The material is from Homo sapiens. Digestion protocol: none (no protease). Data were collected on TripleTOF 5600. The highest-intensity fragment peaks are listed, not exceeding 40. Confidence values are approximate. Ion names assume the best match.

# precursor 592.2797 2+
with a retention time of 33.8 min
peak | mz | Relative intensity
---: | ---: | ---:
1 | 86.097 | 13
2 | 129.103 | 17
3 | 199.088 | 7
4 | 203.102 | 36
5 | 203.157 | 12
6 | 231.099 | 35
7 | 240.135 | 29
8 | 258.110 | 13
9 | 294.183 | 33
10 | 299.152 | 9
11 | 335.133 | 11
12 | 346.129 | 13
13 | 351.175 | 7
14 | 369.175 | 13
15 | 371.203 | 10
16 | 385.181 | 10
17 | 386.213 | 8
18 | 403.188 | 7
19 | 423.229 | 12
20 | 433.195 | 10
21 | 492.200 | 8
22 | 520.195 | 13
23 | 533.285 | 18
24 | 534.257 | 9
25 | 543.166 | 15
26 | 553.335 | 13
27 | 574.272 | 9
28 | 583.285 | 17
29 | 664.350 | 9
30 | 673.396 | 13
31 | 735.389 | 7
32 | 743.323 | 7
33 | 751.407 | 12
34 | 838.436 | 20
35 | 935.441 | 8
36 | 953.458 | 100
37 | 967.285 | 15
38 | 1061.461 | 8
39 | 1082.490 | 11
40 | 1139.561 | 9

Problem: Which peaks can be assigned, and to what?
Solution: imm. L/I 86.10 | a2 203.10 | b2 231.10 | internal-QE 258.11 | y2 294.18 | b3 346.13 | internal-DSSL 403.19 | y3 423.23 | a5 492.20 | b5 520.20 | y4-H2O 533.29 | y4-NH3 534.26 | prec-H2O++ 583.29 | b7-H2O 743.32 | y6 751.41 | y7 838.44 | y8-H2O 935.44 | y8 953.46 | y9 1082.49

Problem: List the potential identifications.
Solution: TEDSSLQEKF (confident, 99%)

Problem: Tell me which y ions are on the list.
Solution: y2, y3, y6, y7, y8 and y9.

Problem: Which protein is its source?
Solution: [F-actin]-monooxygenase MICAL3 (MICAL3, Q7RTP6), residues 1534 to 1543.